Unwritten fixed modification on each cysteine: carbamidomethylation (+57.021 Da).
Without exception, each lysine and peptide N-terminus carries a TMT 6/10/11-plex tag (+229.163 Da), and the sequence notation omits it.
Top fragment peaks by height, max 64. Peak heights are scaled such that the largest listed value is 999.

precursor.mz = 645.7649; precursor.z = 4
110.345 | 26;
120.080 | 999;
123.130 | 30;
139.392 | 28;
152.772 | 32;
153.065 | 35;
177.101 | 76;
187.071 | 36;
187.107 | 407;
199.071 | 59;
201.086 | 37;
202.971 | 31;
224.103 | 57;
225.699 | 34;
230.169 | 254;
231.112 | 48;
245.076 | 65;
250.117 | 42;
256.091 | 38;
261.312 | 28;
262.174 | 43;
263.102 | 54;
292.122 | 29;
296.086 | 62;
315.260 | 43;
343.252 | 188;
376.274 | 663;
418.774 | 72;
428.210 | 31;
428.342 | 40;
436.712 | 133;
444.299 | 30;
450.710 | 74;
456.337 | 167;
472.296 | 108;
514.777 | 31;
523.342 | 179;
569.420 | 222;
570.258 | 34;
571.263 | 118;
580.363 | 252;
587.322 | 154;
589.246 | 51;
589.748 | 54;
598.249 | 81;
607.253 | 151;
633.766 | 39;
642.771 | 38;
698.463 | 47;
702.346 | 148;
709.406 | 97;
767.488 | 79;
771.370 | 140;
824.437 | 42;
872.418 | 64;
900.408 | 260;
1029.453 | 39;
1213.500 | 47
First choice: LEDDS[+79.9663]EES[+79.9663]DAEFDEGFK [99%]
Mods: phosphorylation on S5 and phosphorylation on S8 | Error: +0.8 ppm | Intensity explained: 59%
Marked peaks: 120.080 -> F immonium; 187.071 -> internal DA; 201.086 -> internal AE; 230.169 -> tag ion; 245.076 -> internal ED; 262.174 -> y2++; 263.102 -> internal FD; 315.260 -> a1; 343.252 -> b1; 376.274 -> y1; 444.299 -> a2; 472.296 -> b2; 523.342 -> y2; 580.363 -> y3; 587.322 -> b3; 702.346 -> b4; 709.406 -> y4; 771.370 -> b5-H3PO4; 824.437 -> y5; 900.408 -> b6-H3PO4; 1029.453 -> b7-H3PO4

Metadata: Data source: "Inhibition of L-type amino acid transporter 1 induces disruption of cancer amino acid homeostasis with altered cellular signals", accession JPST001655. The sample under study is from Homo sapiens. enzyme=trypsin. Source instrument: Q Exactive.